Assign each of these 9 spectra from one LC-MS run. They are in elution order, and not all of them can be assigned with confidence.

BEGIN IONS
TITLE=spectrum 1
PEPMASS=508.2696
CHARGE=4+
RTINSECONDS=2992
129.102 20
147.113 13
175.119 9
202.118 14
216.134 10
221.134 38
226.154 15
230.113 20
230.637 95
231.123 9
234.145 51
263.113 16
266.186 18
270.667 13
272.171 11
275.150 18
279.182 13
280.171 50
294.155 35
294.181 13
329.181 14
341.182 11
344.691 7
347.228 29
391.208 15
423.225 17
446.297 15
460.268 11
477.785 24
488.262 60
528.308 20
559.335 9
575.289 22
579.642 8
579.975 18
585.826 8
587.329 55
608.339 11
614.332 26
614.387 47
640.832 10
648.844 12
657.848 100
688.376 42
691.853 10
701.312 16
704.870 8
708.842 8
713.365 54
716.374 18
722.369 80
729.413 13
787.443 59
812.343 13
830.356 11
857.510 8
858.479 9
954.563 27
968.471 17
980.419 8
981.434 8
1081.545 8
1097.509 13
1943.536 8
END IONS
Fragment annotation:
147.113,y1
234.145,y2
347.228,y3
446.297,y4
614.387,y6
729.413,y7
857.510,y8
954.563,y9
477.785,y9++
528.308,y10++
585.826,y11++
614.332,y12++
657.848,y13++
722.369,y14++
579.642,y17+++
294.155,b2
391.208,b3
488.262,b4
587.329,b5
716.374,b6
708.842,b13++
216.134,y2-H2O
648.844,y13-H2O++
713.365,y14-H2O++
129.102,a1
460.268,a4
559.335,a5
688.376,a6
226.154,int(PK)
294.181,int(PPV)
341.182,int(PKD)
423.225,int(PPVE)
608.339,int(PKDPAV)
Proposed sequence: K[+27.9949]HPPVESGDTPKDPAVISK
Reliability: highly likely, 90%

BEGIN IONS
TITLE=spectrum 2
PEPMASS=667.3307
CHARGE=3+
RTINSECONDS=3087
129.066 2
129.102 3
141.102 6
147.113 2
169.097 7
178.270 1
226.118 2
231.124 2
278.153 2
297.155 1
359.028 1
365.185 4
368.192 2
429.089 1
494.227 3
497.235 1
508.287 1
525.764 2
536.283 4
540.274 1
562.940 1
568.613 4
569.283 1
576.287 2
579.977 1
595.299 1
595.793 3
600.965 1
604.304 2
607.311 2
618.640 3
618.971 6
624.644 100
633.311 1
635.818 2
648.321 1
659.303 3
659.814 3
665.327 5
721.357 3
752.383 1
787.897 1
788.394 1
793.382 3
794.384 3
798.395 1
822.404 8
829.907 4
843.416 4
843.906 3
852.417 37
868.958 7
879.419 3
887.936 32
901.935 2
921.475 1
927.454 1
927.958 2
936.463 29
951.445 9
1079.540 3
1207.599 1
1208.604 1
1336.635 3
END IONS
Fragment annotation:
147.113,y1
278.153,y2
365.185,y3
494.227,y4
607.311,y5
721.357,y6
822.404,y7
951.445,y8
1079.540,y9
540.274,y9++
1207.599,y10
604.304,y10++
659.814,y11++
752.383,y13++
787.897,y14++
852.417,y15++
887.936,y16++
936.463,y17++
624.644,y17+++
648.321,y18+++
129.066,b2
226.118,b3
297.155,b4
497.235,b6
793.382,b9
129.102,y1-H2O
595.299,y10-H2O++
595.793,y10-NH3++
843.416,y15-H2O++
843.906,y15-NH3++
879.419,y16-NH3++
927.958,y17-NH3++
665.327,b8-NH3
141.102,int(AP-CO)
169.097,int(AP)
368.192,int(KE[-18.0106]Q)
788.394,y14++ 13C
794.384,b9 13C
1208.604,y10 13C
Proposed sequence: GAPAEAGKE[-18.0106]QKETNIESMK
Reliability: highly likely, 85%

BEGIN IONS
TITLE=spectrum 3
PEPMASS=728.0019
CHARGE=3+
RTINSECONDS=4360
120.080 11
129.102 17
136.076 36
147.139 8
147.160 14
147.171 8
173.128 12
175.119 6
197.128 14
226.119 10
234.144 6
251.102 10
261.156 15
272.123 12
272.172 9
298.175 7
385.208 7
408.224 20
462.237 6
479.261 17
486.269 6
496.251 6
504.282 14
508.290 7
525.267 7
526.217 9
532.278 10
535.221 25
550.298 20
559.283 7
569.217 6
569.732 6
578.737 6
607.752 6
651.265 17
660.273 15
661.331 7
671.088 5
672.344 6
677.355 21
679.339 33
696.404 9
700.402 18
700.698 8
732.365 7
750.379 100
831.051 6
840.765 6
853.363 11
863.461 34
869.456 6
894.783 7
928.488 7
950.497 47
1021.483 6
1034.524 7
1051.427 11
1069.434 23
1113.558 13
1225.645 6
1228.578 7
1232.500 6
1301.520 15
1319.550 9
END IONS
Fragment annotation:
261.156,y2
408.224,y3
479.261,y4
550.298,y5
679.339,y6
750.379,y7
863.461,y8
950.497,y9
1113.558,y10
1228.578,y11
853.363,b7
1069.434,b9
535.221,b9++
1232.500,b10
660.273,b11++
129.102,y1-H2O
462.237,y4-NH3
661.331,y6-H2O
732.365,y7-H2O
1051.427,b9-H2O
526.217,b9-H2O++
607.752,b10-H2O++
1301.520,b11-H2O
651.265,b11-H2O++
251.102,int(YS)
272.123,int(AEA)
385.208,int(IAEA)
120.080,F immonium
136.076,Y immonium
Proposed sequence: [+26.0157]-NKHM[+15.9949]NADTDYSIAEAAFNK
Reliability: about even, 55%

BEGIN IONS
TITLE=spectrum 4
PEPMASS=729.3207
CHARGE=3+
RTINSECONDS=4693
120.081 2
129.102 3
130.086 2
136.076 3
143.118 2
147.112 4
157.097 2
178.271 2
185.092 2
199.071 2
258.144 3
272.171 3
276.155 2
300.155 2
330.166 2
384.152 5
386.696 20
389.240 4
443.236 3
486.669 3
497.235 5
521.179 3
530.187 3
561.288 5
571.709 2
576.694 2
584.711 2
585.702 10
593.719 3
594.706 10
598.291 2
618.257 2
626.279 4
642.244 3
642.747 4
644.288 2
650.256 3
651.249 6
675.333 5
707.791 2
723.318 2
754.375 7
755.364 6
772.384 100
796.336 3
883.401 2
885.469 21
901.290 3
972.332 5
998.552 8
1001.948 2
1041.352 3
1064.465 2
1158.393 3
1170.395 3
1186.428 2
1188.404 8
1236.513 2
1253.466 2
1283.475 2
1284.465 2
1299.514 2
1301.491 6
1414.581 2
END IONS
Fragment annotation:
147.112,y1
276.155,y2
389.240,y3
561.288,y5
675.333,y6
772.384,y7
386.696,y7++
885.469,y8
443.236,y8++
998.552,y9
185.092,b2
618.257,b6
901.290,b9
972.332,b10
1188.404,b12
1301.491,b13
1414.581,b14
129.102,y1-H2O
130.086,y1-NH3
258.144,y2-H2O
754.375,y7-H2O
755.364,y7-NH3
1041.352,b11-H2O
1170.395,b12-H2O
1283.475,b13-H2O
1284.465,b13-NH3
157.097,a2
723.318,p-H2O+++
330.166,int(SEL)
384.152,int(PNGD)
497.235,int(PNGDL)
626.279,int(PNGDLE)
Proposed sequence: SPSM[+15.9949]AQDSGASELLPNGDLEK with an aluminium ion in place of three protons (+23.958 Da) (unlocalised)
Reliability: highly likely, 90%

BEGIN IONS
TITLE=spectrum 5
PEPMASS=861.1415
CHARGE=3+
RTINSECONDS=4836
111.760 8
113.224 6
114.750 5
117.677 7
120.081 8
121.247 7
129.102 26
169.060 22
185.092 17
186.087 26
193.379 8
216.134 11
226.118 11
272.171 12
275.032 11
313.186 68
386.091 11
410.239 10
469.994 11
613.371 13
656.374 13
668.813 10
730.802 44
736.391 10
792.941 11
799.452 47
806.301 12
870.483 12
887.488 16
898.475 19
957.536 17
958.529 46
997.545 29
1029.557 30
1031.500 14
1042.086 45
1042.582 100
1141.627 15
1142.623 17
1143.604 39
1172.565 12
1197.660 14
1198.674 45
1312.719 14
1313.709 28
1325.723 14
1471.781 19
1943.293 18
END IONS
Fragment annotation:
887.488,y8
958.529,y9
1029.557,y10
1143.604,y11
1313.709,y13
1471.781,y15
736.391,y15++
792.941,y16++
1042.582,y21++
1198.674,y24++
799.452,y24+++
186.087,b2
898.475,b9
997.545,b10
1197.660,b12
1325.723,b14
129.102,y1-H2O
1141.627,y23-NH3++
169.060,b2-NH3
870.483,a9
185.092,int(PS)
216.134,int(SK)
226.118,int(QP)
313.186,int(PSK)
410.239,int(PSKP)
613.371,int(PFVGVL)
656.374,int(PSKPFV)
120.081,F immonium
Proposed sequence: GQPSKPFVGVLSAGINAASPN[+0.9840]KELAK
Reliability: more likely than not, 80%

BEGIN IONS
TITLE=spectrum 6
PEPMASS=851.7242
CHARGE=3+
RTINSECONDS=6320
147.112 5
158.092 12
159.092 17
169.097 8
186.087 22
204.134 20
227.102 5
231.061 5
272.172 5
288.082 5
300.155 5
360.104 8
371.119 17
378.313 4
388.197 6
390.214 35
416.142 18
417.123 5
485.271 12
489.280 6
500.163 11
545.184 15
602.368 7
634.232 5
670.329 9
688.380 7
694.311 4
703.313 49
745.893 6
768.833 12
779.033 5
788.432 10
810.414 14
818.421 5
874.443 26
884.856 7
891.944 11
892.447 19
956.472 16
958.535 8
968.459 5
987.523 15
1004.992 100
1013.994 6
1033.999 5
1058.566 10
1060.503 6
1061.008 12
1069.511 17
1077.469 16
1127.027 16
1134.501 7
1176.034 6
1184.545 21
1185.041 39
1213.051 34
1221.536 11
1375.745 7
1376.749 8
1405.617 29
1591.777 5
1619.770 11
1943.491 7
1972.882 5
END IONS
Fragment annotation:
147.112,y1
204.134,y2
390.214,y3
489.280,y4
602.368,y5
788.432,y7
958.535,y9
1375.745,y13
688.380,y13++
745.893,y14++
810.414,y15++
891.944,y16++
956.472,y17++
1004.992,y18++
1069.511,y19++
1127.027,y20++
1184.545,y21++
1213.051,y22++
186.087,b2
416.142,b4
545.184,b5
1060.503,y19-H2O++
1061.008,y19-NH3++
1176.034,y21-NH3++
158.092,a2
227.102,int(EP)
231.061,int(DD)
288.082,int(GDD)
300.155,int(IGE)
360.104,int(DDE)
417.123,int(GDDE)
634.232,int(PEYED)
159.092,W immonium
892.447,y16++ 13C
1185.041,y21++ 13C
1376.749,y13 13C
Proposed sequence: [+57.0215]-AGDDEPEYEDGRGFGIGELVWGK
Reliability: highly likely, 85%

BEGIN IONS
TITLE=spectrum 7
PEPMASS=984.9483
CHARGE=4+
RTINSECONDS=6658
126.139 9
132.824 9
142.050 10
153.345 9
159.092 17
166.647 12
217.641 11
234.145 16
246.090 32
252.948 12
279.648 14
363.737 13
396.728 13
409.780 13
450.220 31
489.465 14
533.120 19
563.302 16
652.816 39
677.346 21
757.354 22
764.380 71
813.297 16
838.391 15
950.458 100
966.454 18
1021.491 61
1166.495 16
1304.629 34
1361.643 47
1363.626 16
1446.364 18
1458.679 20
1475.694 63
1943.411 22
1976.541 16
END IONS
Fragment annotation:
234.145,y2
450.220,y4
563.302,y5
677.346,y6
764.380,y7
950.458,y8
1021.491,y9
1304.629,y11
652.816,y11++
1361.643,y12
1475.694,y13
246.090,b2
159.092,y3-H2O++
1458.679,y13-NH3
1166.495,b22-NH3++
Proposed sequence: MNADTDYSIAEAAFNKGETAM[+15.9949]TINGPWAWSNIDTSK
Reliability: highly likely, 90%

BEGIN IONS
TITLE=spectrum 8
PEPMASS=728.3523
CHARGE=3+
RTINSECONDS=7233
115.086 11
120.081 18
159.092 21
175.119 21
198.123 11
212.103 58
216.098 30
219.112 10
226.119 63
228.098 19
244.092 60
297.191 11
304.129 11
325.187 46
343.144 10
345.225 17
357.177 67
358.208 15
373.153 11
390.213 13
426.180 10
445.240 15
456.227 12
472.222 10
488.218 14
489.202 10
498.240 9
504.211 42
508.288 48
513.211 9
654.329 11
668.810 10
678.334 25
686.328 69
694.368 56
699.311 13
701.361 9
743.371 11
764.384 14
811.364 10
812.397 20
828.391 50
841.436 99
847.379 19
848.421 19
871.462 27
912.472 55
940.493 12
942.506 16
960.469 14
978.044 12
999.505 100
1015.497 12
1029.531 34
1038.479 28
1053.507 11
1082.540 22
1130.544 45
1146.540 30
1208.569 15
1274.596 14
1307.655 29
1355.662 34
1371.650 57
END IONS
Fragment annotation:
175.119,y1
345.225,y3
508.288,y4
694.368,y5
841.436,y6
912.472,y7
999.505,y8
1146.540,y9
1274.596,y10
1371.650,y11
686.328,y11++
848.421,y14++
244.092,b2
357.177,b3
488.218,b4
699.311,b6
812.397,b7
1082.540,y9-CH4SO
1307.655,y11-CH4SO
654.329,y11-CH4SO++
216.098,a2
198.123,int(PQ-CO)
212.103,int(PN)
219.112,int(AF)
226.119,int(PQ)
325.187,int(PNI)
343.144,int(MPN)
373.153,int(PQM[+15.9949])
456.227,int(IMPN)
120.081,F immonium
159.092,W immonium
Proposed sequence: [+57.0215]-GEIMPNIPQM[+15.9949]SAFWYAVR
Reliability: more likely than not, 70%

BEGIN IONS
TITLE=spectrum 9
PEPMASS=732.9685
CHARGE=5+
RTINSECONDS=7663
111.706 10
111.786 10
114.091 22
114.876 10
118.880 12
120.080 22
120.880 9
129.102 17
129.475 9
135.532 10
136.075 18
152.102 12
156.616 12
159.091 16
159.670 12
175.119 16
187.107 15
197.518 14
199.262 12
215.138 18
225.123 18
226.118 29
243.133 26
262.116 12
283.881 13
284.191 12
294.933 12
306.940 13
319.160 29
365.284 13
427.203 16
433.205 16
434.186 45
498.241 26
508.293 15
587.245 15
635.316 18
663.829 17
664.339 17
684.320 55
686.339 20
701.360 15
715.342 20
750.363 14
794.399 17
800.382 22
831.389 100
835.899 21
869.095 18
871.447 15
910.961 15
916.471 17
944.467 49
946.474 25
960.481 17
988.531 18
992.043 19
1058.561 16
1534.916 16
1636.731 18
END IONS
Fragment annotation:
175.119,y1
427.203,y3
498.241,y4
684.320,y5
831.389,y6
944.467,y7
635.316,y10++
663.829,y11++
800.382,y14++
835.899,y15++
910.961,b15++
664.339,b17+++
226.118,b2-H2O
120.080,F immonium
159.091,W immonium
Proposed sequence: [+43.0058]-VTVEHPDKLEEKFPQVAATGDGPDIIFWAHDR
Reliability: less likely, 30%

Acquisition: The biological material was derived from Homo sapiens. Cross-linking mass spectrometry of recombinant DNMT3A1 (residues 1-427) bound to H3Kc36me2-modified nucleosomes, to map the interfaces between the methyltransferase and the nucleosome. All runs come from one cross-linked complex and are repeat injections or replicates, with no condition groups. Sample conditions: material: recombinant DNMT3A1 (1-427) in complex with H3Kc36me2 nucleosomes; treatment: EDC/sulfo-NHS cross-linking; extract: gel bands above DNMT3A1 1-427, tryptic digest. Protein cleavage by trypsin. Spectra were acquired on Orbitrap Fusion Lumos.